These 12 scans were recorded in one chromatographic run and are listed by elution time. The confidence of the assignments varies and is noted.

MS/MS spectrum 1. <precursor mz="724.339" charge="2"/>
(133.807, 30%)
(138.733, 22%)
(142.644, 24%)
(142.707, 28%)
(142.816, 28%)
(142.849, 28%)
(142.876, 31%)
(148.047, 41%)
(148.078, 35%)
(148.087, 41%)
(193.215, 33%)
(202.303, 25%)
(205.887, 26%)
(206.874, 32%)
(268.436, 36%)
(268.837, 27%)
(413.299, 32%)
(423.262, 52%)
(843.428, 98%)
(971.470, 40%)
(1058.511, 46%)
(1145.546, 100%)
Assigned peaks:
mz,ion
843.428,y8
971.470,y9
1058.511,y10
1145.546,y11
Best candidate: NSTSSQSQTSTASR(+6) (confidence 90%)
Molecular formula: C47[13C]6H92N20O27
Monoisotopic mass: 1446.6642 Da
Organism: Homo sapiens

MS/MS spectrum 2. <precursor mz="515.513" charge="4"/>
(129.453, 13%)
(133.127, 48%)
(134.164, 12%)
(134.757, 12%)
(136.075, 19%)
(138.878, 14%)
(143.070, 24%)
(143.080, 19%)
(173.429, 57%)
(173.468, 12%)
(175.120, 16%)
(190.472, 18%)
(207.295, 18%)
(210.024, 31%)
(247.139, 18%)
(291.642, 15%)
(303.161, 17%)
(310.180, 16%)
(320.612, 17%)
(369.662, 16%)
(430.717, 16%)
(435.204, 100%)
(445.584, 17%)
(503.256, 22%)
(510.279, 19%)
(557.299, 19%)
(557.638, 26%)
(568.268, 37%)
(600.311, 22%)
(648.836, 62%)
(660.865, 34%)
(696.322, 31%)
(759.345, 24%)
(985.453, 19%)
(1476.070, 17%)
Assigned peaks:
mz,ion
310.180,y2
430.717,b7++
568.268,y4
600.311,y9++
648.836,y10++
696.322,y5
Best candidate: NQEQMK(+4)PLEEK(+4)QEEER(+6) (confidence 75%)

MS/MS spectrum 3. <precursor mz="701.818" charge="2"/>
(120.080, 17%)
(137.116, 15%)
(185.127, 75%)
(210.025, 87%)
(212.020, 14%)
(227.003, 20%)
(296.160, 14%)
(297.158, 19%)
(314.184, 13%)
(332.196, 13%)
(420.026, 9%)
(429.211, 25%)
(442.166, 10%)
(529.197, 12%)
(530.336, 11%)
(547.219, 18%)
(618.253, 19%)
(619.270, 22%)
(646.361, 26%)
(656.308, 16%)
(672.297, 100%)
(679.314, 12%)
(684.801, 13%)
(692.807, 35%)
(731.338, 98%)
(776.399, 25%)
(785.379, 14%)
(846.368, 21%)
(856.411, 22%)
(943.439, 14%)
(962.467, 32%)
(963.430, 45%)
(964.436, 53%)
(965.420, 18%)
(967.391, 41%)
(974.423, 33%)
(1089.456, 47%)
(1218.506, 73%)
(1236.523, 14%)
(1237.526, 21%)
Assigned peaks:
mz,ion
120.080,Imm-F
185.127,y1
297.158,b2-NH3
314.184,b2
429.211,b3
547.219,y4
618.253,y5
619.270,y10-H2O++
672.297,b5
692.807,prec-H2O++
731.338,y6
785.379,b6
846.368,y7
856.411,b7
943.439,b8
974.423,y8
1089.456,y9
1218.506,b10
Best candidate: FR(+10)DQDLASC(cam)DR(+10) (confidence 99%)
Molecular formula: C43[13C]12H87N11[15N]8O21S
Monoisotopic mass: 1401.6210 Da
Organism: Homo sapiens

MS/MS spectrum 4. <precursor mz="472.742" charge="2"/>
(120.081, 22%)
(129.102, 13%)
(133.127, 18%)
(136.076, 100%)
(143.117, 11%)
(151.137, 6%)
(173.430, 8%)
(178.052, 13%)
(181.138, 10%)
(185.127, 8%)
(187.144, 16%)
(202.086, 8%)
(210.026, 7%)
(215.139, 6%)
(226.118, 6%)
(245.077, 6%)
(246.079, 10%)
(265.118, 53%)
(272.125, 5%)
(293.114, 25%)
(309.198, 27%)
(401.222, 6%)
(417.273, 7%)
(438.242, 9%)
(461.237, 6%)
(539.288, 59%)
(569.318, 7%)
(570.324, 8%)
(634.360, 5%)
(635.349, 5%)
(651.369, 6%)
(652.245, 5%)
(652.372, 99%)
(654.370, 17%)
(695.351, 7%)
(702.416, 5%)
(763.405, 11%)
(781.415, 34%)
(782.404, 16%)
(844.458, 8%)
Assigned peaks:
mz,ion
136.076,Imm-Y
181.138,y1
187.144,internal IT-CO
215.139,internal IT
265.118,a2
293.114,b2
309.198,y2
438.242,y3
539.288,y4
634.360,y5-H2O
635.349,y5-NH3
652.372,y5
763.405,y6-H2O
781.415,y6
Best candidate: YEITEQR(+6) (confidence 99%)
Molecular formula: C34[13C]6H63N11O15
Monoisotopic mass: 943.4706 Da
Organism: Homo sapiens

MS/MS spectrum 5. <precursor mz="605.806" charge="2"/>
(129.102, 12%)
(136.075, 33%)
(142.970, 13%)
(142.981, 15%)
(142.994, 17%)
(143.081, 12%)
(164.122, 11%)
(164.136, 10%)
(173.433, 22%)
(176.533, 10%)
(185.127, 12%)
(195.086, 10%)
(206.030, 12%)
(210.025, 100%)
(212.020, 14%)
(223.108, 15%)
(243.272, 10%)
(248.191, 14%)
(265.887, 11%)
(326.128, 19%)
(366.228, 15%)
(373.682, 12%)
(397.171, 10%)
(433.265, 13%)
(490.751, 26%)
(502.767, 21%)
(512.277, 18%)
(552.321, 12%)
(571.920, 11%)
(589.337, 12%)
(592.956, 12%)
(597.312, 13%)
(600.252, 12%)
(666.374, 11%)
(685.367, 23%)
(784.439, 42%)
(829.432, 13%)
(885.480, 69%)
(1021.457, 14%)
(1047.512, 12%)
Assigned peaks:
mz,ion
185.127,y1
326.128,b3
502.767,y8-H2O++
685.367,y5
784.439,y6
885.480,y7
Best candidate: MGHTVTVWNR(+10) (confidence 65%)

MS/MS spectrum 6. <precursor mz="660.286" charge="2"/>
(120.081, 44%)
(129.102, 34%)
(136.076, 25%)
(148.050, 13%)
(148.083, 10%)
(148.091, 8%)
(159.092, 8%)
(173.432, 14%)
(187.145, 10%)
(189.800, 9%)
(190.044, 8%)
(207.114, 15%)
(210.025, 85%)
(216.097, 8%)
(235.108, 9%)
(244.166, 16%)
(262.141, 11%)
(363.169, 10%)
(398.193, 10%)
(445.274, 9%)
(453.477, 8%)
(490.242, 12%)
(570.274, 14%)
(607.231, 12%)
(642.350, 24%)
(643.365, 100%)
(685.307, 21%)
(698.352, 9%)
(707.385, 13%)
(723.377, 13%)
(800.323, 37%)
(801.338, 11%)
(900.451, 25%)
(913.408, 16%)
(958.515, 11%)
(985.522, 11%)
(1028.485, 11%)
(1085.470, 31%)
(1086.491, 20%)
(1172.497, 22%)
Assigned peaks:
mz,ion
120.081,Imm-F
207.114,a2
235.108,b2
570.274,y4
685.307,y5
800.323,y6
913.408,y7
1085.470,y9
1172.497,y10
Best candidate: FSGDLDDQTC(cam)R(+6) (confidence 99%)
Molecular formula: C46[13C]6H80N16O22S
Monoisotopic mass: 1318.5555 Da
Organism: Homo sapiens

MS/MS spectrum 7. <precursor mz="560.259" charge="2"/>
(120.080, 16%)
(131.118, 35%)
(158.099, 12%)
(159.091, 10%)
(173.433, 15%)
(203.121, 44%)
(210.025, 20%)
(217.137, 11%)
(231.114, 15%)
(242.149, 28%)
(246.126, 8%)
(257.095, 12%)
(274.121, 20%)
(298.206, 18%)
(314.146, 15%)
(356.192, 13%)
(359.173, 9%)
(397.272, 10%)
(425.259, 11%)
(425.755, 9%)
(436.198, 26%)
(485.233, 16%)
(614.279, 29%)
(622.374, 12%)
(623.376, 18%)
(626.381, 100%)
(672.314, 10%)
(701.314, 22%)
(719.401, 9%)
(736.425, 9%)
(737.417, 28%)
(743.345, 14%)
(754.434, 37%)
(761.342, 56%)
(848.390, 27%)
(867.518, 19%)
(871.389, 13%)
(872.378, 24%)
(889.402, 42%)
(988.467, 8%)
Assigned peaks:
mz,ion
120.080,Imm-F
203.121,a2
231.114,b2
242.149,y2
356.192,y3
359.173,b3
436.198,y7-H2O++
485.233,y4
614.279,y5
743.345,y6-H2O
761.342,y6
871.389,y7-H2O
872.378,y7-NH3
889.402,y7
988.467,y8
Best candidate: MVQFEENGR(+10) (confidence 99%)
Molecular formula: C40[13C]6H72N10[15N]4O16S
Monoisotopic mass: 1118.5054 Da
Organism: Homo sapiens

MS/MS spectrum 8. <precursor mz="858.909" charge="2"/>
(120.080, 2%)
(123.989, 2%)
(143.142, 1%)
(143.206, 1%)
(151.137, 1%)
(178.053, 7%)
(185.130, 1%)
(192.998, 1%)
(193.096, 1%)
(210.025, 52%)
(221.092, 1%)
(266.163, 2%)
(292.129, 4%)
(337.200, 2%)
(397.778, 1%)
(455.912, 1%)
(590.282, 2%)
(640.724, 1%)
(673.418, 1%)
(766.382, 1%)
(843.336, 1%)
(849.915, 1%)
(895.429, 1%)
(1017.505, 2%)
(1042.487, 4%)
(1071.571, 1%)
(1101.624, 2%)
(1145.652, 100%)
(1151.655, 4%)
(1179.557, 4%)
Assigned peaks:
mz,ion
120.080,Imm-F
151.137,y1
193.096,a2
221.092,b2
266.163,y2
292.129,b3
337.200,y3
590.282,y10++
766.382,y7
849.915,prec-H2O++
895.429,y8
1042.487,y9
1179.557,y10
Best candidate: GYAFVHFETQEAADK(+4) (confidence 90%)
Molecular formula: C78H105[2H]4N19O25
Monoisotopic mass: 1715.8093 Da
Organism: Homo sapiens

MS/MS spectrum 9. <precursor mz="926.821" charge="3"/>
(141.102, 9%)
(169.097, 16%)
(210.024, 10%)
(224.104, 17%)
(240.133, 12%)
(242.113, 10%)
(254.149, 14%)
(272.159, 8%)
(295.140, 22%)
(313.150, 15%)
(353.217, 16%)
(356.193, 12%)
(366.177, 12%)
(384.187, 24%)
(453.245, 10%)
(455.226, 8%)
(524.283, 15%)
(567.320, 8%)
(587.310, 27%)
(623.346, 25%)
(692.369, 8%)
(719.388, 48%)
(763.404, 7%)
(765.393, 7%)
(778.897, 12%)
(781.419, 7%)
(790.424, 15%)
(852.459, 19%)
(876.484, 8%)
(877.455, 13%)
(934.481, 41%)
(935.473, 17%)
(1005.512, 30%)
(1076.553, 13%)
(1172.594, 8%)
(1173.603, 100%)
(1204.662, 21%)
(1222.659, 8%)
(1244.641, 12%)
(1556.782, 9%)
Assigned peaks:
mz,ion
141.102,internal PA-CO
169.097,internal PA
224.104,internal PGS-H2O
240.133,internal AAP
242.113,internal PGS
254.149,b3-H2O
272.159,b3
313.150,internal APGS
353.217,b4-H2O
384.187,internal PGSAA
453.245,internal PAGGAV
455.226,internal PAAGSA
587.310,y13++
719.388,y7
778.897,y18++
790.424,y8
877.455,y9
934.481,y10
1005.512,y11
1076.553,y12
1173.603,y13
1204.662,b15-H2O
1244.641,y14
1556.782,y18
Best candidate: LASVPAGGAVAVSAAPGSAAPAAGSAPAAAEEK(+4) (confidence 90%)
Molecular formula: C119H192[2H]4N34O42
Monoisotopic mass: 2777.4497 Da
Organism: Homo sapiens

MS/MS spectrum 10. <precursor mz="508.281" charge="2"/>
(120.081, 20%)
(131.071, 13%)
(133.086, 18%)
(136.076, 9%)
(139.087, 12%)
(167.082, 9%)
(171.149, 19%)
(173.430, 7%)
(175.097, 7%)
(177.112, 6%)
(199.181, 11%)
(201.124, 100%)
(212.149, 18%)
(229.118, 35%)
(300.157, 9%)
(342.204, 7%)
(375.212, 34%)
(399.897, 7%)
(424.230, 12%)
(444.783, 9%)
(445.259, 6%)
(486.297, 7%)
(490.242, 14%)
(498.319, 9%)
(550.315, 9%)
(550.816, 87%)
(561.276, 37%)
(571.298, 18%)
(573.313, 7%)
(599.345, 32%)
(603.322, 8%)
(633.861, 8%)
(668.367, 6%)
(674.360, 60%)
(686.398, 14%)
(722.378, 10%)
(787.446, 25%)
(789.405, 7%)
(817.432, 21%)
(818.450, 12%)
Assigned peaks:
mz,ion
136.076,Imm-Y
201.124,a2
212.149,y2
229.118,b2
300.157,internal LAD
342.204,b3
375.212,y3
490.242,y4
561.276,y5
674.360,y6
787.446,y7
Best candidate: DLILADYGK(+8) (confidence 99%)
Molecular formula: C40[13C]6H74N8[15N]2O15
Monoisotopic mass: 1014.5477 Da
Organism: Homo sapiens

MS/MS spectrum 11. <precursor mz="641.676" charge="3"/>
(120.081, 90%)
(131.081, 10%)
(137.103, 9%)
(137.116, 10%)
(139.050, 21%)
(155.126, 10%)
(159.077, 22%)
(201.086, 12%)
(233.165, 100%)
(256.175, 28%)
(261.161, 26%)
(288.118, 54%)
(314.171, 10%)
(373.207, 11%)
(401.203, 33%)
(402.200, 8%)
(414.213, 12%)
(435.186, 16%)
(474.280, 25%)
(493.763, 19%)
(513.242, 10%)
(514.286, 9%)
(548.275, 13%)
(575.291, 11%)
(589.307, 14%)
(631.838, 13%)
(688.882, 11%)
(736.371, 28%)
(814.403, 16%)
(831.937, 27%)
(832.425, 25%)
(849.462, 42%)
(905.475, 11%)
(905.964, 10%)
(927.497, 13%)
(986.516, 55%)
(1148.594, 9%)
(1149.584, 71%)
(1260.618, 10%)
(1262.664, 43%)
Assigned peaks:
mz,ion
120.081,Imm-F
131.081,internal SA-CO
137.116,y1-H2O
155.126,y1
159.077,internal SA
201.086,internal AE
233.165,a2
256.175,y2
261.161,b2
288.118,internal SAE
314.171,internal AEI
401.203,internal SAEI
414.213,internal IYH
435.186,internal FSAE
474.280,y4
493.763,y8++
548.275,b5
575.291,y9++
589.307,y5
631.838,y10++
736.371,y6
831.937,y14++
832.425,y7-NH3
849.462,y7
905.475,y15++
986.516,y8
1149.584,y9
1262.664,y10
Best candidate: IFSAEIIYHLFDAFTK(+8) (confidence 99%)
Molecular formula: C88[13C]6H135N17[15N]2O24
Monoisotopic mass: 1922.0069 Da
Organism: Homo sapiens

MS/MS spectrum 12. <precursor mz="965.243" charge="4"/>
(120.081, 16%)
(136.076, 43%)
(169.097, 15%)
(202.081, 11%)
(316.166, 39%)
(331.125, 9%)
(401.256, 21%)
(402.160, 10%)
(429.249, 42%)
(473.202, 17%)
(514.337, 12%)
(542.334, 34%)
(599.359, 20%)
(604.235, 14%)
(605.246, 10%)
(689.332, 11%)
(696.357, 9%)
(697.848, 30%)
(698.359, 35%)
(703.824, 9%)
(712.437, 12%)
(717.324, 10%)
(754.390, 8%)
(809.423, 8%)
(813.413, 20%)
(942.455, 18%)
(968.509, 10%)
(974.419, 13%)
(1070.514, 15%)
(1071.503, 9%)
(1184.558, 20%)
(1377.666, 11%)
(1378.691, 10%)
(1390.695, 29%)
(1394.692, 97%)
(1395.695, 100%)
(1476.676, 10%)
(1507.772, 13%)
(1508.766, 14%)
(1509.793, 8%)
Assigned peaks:
mz,ion
120.081,Imm-F
136.076,Imm-Y
169.097,internal PA
202.081,b2
316.166,internal AML
331.125,b3
402.160,b4
429.249,internal LPAF
473.202,b5
542.334,internal PAFLL
604.235,b6
689.332,y12-NH3++
697.848,y12++
717.324,b7
754.390,y13++
813.413,y7
942.455,y8
968.509,y17++
974.419,b9
1070.514,y9
1184.558,y10
1377.666,y12-NH3
1394.692,y12
1395.695,y12 isotope
1476.676,b14
1507.772,y13
1508.766,y13 isotope
Best candidate: NSEAAMLQELNFGAYLGLPAFLLPLNQEDNTNLAR(+10) (confidence 90%)
Molecular formula: C165[13C]6H267N41[15N]4O54S
Monoisotopic mass: 3856.9333 Da
Organism: Homo sapiens

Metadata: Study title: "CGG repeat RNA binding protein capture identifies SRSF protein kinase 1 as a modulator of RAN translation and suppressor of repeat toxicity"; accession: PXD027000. This sample is of Homo sapiens origin. Sample conditions: strain: HEK293T; material: cells; extract: FLAG pull-down of PP7-tagged RNA. Digestion: trypsin. Tandem mass spectra were obtained on Orbitrap Fusion by means of HCD fragmentation.